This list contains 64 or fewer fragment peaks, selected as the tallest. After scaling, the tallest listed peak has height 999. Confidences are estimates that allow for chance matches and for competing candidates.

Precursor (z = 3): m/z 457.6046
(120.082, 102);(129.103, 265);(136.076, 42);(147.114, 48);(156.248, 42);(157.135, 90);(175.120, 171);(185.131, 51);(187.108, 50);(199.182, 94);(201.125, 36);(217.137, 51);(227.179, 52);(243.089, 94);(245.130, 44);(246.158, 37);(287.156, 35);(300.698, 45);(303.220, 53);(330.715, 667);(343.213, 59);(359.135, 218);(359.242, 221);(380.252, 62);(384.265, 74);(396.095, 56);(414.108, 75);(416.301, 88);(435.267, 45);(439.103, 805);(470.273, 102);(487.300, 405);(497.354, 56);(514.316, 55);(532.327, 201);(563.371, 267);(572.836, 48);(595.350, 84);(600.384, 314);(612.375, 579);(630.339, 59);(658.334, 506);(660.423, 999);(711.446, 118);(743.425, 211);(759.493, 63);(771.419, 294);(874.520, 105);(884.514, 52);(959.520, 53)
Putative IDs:
  FRPEAGILQLAR [0.98]
Calculated mass: 1369.7830 Da | Mass error: +6.5 ppm | Explained intensity: 38% | Cleavages seen: 7 of 11 | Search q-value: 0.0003 | Protein's organism: Acididesulfobacillus acetoxydans | Observed mass: 1369.792 Da | Stretches of unproven order: R2-G6
Fragment annotation: 120.082 -> immonium F; 175.120 -> y1; 246.158 -> y2; 287.156 -> b2-NH3; 300.698 -> y5²⁺; 359.242 -> y3; 470.273 -> y4-NH3; 487.300 -> y4; 600.384 -> y5; 612.375 -> y11²⁺; 630.339 -> a6; 658.334 -> b6; 743.425 -> a7; 771.419 -> b7; 884.514 -> b8
Apparently also in the isolation window: KLAAIDVPFLRK, 3+, precursor 457.63. Ions: 147.114 -> y1; 384.265 -> b4; 416.301 -> y3; 563.371 -> y4; 660.423 -> y5; 711.446 -> b7; 759.493 -> y6; 874.520 -> y7

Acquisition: The biological source of the sample is Acididesulfobacillus acetoxydans. The sample: strain: DSM 29876; material: cells; medium: anoxic basal medium with glycerol and yeast extract; time: mid-exponential phase; treatment: sulfate as electron acceptor (20 mM sulfate). The proteins had been digested by trypsin. The instrument was Orbitrap Exploris 480, and the fragmentation method was HCD.